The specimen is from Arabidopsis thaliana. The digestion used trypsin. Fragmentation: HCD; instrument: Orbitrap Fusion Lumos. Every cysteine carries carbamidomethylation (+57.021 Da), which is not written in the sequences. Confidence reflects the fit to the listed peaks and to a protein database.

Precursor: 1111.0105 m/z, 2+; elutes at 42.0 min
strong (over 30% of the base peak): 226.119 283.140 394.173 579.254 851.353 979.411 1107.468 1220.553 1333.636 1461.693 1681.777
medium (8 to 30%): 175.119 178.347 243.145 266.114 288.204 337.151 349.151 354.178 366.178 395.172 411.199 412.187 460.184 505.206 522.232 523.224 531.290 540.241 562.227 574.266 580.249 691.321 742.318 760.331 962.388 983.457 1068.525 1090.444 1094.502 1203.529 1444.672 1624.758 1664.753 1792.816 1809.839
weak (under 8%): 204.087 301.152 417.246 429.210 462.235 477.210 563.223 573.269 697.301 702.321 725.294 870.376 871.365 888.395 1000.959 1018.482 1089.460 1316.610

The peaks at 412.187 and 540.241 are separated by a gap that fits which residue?
With a residue mass of 128.059, glutamine (Q) matches the gap of 128.054.

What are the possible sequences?
EGPQQGYQLLQQCCNELR [99%]

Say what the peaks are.
175.119: y(1); 226.119: internal PQ; 266.114: b(3)-H2O; 283.140: internal GPQ; 288.204: y(2); 349.151: internal QGY; 354.178: internal PQQ; 394.173: b(4)-H2O; 411.199: internal GPQQ; 412.187: b(4); 417.246: y(3); 462.235: internal GYQL; 477.210: internal QQGY; 522.232: b(5)-H2O; 531.290: y(4); 540.241: b(5); 574.266: internal PQQGY; 579.254: b(6)-H2O; 691.321: y(5); 702.321: internal PQQGYQ; 742.318: b(7)-H2O; 760.331: b(7); 851.353: y(6); 870.376: b(8)-H2O; 871.365: b(8)-NH3; 888.395: b(8); 962.388: y(7)-NH3; 979.411: y(7); 983.457: b(9)-H2O; 1089.460: y(8)-H2O; 1090.444: y(8)-NH3; 1107.468: y(8); 1203.529: y(9)-NH3; 1220.553: y(9); 1316.610: y(10)-NH3; 1333.636: y(10); 1444.672: y(11)-NH3; 1461.693: y(11); 1624.758: y(12); 1664.753: y(13)-NH3; 1681.777: y(13); 1792.816: y(14)-NH3; 1809.839: y(14)

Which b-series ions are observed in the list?
b4, b5, b7 and b8.

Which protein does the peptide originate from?
2S seed storage protein 3 (AT2S3, P15459), residues 83 to 100.

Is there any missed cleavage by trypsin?
Zero.